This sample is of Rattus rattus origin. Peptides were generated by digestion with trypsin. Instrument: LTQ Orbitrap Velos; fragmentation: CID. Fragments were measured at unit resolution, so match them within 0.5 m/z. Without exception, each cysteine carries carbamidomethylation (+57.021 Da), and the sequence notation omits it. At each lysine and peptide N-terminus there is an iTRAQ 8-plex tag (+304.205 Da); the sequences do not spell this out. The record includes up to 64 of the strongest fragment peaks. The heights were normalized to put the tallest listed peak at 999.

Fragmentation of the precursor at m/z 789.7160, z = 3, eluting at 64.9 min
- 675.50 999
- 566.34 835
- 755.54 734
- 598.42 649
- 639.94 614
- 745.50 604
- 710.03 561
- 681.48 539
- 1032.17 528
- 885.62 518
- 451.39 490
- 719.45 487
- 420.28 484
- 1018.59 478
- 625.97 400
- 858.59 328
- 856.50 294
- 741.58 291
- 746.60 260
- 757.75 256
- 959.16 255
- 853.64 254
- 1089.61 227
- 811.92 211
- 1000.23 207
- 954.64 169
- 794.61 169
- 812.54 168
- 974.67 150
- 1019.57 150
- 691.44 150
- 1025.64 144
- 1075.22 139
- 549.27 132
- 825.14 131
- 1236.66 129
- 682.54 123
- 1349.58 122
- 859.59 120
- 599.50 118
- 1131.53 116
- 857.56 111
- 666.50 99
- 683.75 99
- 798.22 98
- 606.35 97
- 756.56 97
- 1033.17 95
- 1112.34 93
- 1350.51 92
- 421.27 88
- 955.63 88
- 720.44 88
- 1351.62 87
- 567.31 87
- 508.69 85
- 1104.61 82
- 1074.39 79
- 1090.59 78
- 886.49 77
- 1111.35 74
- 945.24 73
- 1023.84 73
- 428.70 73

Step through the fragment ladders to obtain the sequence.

Converting the precursor at m/z 789.7160 (3+) to neutral mass gives 2366.126 Da.

y series from the C-terminal end, starting value H2O + H+ (19.018):
y1 451.39: +432.37 = K(+304.21)
y2 598.42: +147.03 = F
y3 745.50: +147.08 = tentatively F, or M(+15.99)
y4 858.59: +113.09 = L/I
y5 1018.59: +160.00 = C(+57.02)
y6 1089.61: +71.02 = A
y7 1236.66: +147.05 = F
Between the last y ion and the whole peptide (MH+): 1130.47 = unidentified residues

We read the b series from the N-terminus, starting from a proton (1.007):
b1 420.28: +419.27 = D with the terminal +304.21
b2 549.27: +128.99 = E
b3 606.35: +57.08 = G
b4 719.45: +113.10 = L/I
b5 856.50: +137.05 = H
b7 1131.53: +275.03 = a mass that would fit C(+57.02) + D, or F + Q, or M(+15.99) + Q
b9 1349.58: +218.05 = a mass that would fit A + F, or A + M(+15.99), or M + S

Together the steps give DEGLH[275.03]FACL[147.08]FK, with each open stretch written as its mass. Read L as L or I.

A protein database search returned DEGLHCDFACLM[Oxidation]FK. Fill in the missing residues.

275.03 = C[Carbamidomethyl]D (calculated 275.058)
147.08 = M[Oxidation] (calculated 147.035)
The whole peptide comes to 2366.132 Da, against 2366.126 measured.

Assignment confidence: near certain, 99%
Peak annotations: 675.50 -> b9++, 566.34 -> b7++, 755.54 -> b10++, 598.42 -> y2, 639.94 -> b8++, 745.50 -> y3, 885.62 -> b12++, 451.39 -> y1, 719.45 -> b4, 420.28 -> b1, 1018.59 -> y5, 858.59 -> y4, 856.50 -> b5, 746.60 -> y3 13C, 959.16 -> b13++, 1089.61 -> y6, 811.92 -> b11++, 974.67 -> y13++, 1019.57 -> y5 13C, 691.44 -> a4, 549.27 -> b2, 825.14 -> y10++, 1236.66 -> y7, 1349.58 -> b9, 859.59 -> y4 13C, 599.50 -> y2 13C, 1131.53 -> b7, 857.56 -> b5 13C, 666.50 -> b9-H2O++, 606.35 -> b3, 1350.51 -> b9 13C, 421.27 -> b1 13C, 720.44 -> b4 13C, 1090.59 -> y6 13C, 428.70 -> b5++